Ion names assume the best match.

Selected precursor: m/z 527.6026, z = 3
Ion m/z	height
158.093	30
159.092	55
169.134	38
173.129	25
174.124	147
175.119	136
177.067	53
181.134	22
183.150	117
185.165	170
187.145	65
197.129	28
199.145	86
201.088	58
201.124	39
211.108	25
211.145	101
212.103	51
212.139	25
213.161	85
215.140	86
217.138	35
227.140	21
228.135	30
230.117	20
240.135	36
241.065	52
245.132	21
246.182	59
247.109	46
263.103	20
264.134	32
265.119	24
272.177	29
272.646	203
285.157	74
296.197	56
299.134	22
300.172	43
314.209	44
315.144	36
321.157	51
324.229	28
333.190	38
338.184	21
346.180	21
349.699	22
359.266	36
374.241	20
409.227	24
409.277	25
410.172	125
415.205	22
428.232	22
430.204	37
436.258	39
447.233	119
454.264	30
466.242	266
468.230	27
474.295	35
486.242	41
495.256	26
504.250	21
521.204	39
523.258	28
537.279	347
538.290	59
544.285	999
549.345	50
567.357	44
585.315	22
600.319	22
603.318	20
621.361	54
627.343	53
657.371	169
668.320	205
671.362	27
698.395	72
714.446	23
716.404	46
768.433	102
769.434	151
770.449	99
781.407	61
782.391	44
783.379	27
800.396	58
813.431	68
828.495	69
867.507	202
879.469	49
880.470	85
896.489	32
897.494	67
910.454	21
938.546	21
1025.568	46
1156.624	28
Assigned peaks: 175.119 -> y1; 338.184 -> y2; 409.227 -> y3; 466.242 -> y4; 537.279 -> y5; 668.320 -> y6; 781.407 -> y7; 910.454 -> y8; 300.172 -> b2; 428.232 -> b3; 600.319 -> b5; 671.362 -> b6; 800.396 -> b7; 158.093 -> y1-NH3; 321.157 -> y2-NH3; 782.391 -> b7-H2O; 783.379 -> b7-NH3; 272.177 -> a2; 159.092 -> imm W
Candidate: IWQTAAELMAGAYR (99%)
Molecular formula: C71H109N19O20S
Explained intensity: 21%
Bonds covered: 11 of 13
Protein: Multifunctional fusion protein (101741966, A0A8R1WLM8)
Position in protein: 127-140
Precursor neutral mass: 1579.786 Da
Order not shown by the fragments: I1-W2, T4-A5
Probably mixed in: IVTLMSAPIIPNSAR [z=3] - 213.161 -> b2; 314.209 -> b3; 333.190 -> y3; 447.233 -> y4; 544.285 -> y5; 657.371 -> y6; 716.404 -> b7; 867.507 -> y8; 938.546 -> y9; 1156.624 -> y11

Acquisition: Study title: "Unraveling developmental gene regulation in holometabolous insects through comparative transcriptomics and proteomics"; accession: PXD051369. Sample source (organism): Bombyx mori. Conditions of this sample: material: whole animal; time: pupa, day 3 post-pupation; stage: pupa. Digestion was done with trypsin. Spectra were recorded on Orbitrap Exploris 480 using HCD fragmentation.